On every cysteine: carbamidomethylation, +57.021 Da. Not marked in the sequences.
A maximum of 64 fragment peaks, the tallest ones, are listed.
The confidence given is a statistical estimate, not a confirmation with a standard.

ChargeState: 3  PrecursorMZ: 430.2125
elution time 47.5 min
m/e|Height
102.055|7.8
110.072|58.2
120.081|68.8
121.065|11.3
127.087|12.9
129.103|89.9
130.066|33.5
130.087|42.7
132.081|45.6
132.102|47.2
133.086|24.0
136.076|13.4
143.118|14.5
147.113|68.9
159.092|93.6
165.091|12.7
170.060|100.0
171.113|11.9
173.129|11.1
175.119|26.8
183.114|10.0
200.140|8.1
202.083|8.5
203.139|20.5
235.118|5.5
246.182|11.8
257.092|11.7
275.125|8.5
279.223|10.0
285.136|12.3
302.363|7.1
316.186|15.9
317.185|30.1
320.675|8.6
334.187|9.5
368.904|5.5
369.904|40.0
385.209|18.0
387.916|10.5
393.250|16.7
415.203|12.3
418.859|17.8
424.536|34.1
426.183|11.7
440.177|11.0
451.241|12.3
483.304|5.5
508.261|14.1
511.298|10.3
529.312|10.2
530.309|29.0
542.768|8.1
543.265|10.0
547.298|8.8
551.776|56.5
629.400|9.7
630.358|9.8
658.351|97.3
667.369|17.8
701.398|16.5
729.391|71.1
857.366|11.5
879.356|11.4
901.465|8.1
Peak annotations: 110.072 Imm-H; 120.081 Imm-F; 129.103 y1-H2O; 130.087 y1-NH3; 147.113 y1; 159.092 Imm-W; 246.182 y2; 334.187 y5++; 393.250 y3; 424.536 parent-NH3+++; 440.177 b7-NH3++; 451.241 y7++; 508.261 y8++; 530.309 y4; 542.768 y9-H2O++; 543.265 y9-NH3++; 551.776 y9++; 667.369 y5; 879.356 b7-NH3; 901.465 y7
Rank 1: WSNSFHHFVK (confident, 99%)
Mods: none | Molecular formula: C62H81N17O14 | Calculated mass: 1287.6149 Da | Precursor mass error: +0.6 ppm | Explained intensity: 43% | Cleavages seen: 8 of 9 | Residues whose order the peaks leave open: S4-F5

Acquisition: The sample was obtained from Homo sapiens. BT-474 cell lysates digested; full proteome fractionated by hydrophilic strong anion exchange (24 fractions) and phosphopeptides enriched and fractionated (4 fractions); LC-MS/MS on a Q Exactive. Sample details: material: cultured breast cancer cells. Proteolysis was carried out with trypsin. Fragmentation mode: HCD.